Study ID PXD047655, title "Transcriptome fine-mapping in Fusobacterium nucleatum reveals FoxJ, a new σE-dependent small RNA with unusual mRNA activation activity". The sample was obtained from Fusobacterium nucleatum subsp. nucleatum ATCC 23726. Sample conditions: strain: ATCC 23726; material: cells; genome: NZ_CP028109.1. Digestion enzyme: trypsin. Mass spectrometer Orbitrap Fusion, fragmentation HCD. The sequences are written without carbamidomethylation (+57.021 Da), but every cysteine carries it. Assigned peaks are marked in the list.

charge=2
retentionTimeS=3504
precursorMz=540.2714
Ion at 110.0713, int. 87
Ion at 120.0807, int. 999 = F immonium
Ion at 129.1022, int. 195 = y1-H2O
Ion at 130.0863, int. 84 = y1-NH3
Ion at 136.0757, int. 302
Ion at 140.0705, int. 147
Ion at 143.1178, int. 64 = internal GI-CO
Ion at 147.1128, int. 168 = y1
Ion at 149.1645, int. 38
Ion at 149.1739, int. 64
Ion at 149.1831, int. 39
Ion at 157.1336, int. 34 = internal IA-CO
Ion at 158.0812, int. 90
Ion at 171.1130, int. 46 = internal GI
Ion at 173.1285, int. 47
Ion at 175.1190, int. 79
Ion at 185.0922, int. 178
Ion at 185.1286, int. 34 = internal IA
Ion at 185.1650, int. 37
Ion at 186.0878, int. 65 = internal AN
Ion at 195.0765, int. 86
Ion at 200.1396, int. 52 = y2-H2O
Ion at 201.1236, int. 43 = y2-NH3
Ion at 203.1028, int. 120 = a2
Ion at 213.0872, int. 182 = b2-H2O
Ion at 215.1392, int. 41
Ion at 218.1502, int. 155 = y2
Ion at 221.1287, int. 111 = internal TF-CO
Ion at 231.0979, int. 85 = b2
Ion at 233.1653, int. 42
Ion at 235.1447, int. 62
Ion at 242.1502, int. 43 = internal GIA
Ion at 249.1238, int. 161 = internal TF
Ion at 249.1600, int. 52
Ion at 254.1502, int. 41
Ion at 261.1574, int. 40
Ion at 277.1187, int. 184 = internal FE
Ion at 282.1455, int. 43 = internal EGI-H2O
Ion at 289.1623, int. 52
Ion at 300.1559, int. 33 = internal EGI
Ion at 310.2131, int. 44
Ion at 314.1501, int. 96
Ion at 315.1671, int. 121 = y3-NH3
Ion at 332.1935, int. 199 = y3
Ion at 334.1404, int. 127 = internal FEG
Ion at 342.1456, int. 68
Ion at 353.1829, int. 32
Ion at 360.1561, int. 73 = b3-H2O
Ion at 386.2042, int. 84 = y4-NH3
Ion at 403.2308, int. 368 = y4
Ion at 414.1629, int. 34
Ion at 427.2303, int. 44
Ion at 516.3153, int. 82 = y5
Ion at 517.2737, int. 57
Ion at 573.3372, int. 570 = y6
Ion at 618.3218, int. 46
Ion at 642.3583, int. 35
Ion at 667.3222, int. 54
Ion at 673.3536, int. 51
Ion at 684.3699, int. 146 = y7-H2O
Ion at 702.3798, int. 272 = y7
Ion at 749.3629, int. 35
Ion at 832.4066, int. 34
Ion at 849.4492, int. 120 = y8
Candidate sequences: {"ETFEGIANAK": "99%"}
Calculated monoisotopic mass: 1078.5295 Da | Error: -1.1 ppm | Intensity explained: 70% | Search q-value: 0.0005 | Protein's organism: Fusobacterium nucleatum | Neutral mass: 1078.528 Da | Order not shown by the fragments: E1-T2